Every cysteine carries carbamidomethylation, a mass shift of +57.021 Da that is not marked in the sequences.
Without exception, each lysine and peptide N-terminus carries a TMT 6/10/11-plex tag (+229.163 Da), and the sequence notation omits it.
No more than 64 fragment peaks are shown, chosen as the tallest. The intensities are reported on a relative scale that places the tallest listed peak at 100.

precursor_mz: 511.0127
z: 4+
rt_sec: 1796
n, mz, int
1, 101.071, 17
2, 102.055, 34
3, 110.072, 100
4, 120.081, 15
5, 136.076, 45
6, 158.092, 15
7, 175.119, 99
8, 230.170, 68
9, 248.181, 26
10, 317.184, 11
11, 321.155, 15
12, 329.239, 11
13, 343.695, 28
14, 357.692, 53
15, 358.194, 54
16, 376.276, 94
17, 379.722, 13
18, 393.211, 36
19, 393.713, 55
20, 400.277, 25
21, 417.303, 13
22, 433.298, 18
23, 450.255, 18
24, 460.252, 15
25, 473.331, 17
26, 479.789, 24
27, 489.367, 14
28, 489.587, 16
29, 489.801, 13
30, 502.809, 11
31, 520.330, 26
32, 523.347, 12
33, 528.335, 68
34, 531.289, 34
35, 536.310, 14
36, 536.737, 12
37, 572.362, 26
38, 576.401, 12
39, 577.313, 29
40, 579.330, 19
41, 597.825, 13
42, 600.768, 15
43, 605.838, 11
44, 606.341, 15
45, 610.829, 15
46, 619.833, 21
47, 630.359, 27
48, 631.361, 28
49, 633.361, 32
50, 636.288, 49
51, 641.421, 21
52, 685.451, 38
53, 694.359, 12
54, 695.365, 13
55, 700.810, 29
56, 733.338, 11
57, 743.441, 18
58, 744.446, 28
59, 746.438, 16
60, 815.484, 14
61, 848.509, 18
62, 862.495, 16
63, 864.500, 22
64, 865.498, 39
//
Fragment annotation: {"y1 +K": 376.276, "y2 +C": 536.310, "y3 +P": 633.361, "y3++": 317.184, "y6++ +CQE[Cation:Na]": 536.737, "y7++ +Q": 600.768, "y8++ +A": 636.288, "y9++ +E": 700.810, "b1 +V": 329.239, "b2 +A": 400.277, "b3 +Q": 528.335, "b4 +L": 641.421, "imm. Q": 101.071, "imm. E": 102.055, "cleaved tag": 230.170}
Peptide matches:
  VAQLEAQCQEPCK with a sodium ion in place of a proton (+21.982 Da); the site is not settled, 0.90
Protein match: Fibrinogen gamma chain (Fgg, P02680)
Protein positions: 154-166

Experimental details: The sample analysed here came from Rattus norvegicus. Sample conditions: material: adenohypophysis; multiplexed conditions: negative control and GnRH (gonadorelin) treated. Cleaved with trypsin. How were the spectra acquired? On Q Exactive HF, using HCD.